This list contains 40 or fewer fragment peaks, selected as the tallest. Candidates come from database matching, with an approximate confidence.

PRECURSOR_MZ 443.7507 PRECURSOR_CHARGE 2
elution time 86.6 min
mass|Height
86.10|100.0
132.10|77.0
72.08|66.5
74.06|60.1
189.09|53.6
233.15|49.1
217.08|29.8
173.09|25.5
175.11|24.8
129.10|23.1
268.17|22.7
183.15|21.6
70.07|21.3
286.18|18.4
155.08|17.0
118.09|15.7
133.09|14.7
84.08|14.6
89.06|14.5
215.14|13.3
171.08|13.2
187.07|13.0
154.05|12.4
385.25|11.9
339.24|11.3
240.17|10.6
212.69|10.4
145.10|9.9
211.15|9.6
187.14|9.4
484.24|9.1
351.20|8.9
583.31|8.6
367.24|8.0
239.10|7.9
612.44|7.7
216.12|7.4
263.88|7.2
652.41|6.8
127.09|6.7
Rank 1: SEGPIVATL, very strong
Modifications: none | Elemental formula: C39H67N9O14 | Monoisotopic mass: 885.4807 Da | Matched intensity: 76% | Cleavages seen: 5 of 8 | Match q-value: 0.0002 | Protein: WD repeat-containing protein 62 (WDR62, O43379) | Position in protein: 1232-1240 | Observed mass: 885.487 Da | Residues the ladder does not order: S1-E2, G3-I5
Fragment assignments:
70.07: immonium P
72.08: immonium V
74.06: immonium T
86.10: immonium L/I
127.09: internal GP-CO
132.10: y1
145.10: internal AT-CO
155.08: internal GP
173.09: internal AT
183.15: internal PI-CO
187.07: internal EG
189.09: a2
211.15: internal PI
215.14: y2-H2O
217.08: b2
233.15: y2
268.17: internal GPI
286.18: y3-H2O
367.24: internal GPIV
385.25: y4-H2O
484.24: b5
583.31: b6
652.41: y7-H2O

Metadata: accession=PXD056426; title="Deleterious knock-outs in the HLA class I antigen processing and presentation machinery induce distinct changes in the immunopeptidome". Sample species: Homo sapiens. No protease was used to prepare these peptides. How were the spectra acquired? On Q Exactive HF, using HCD.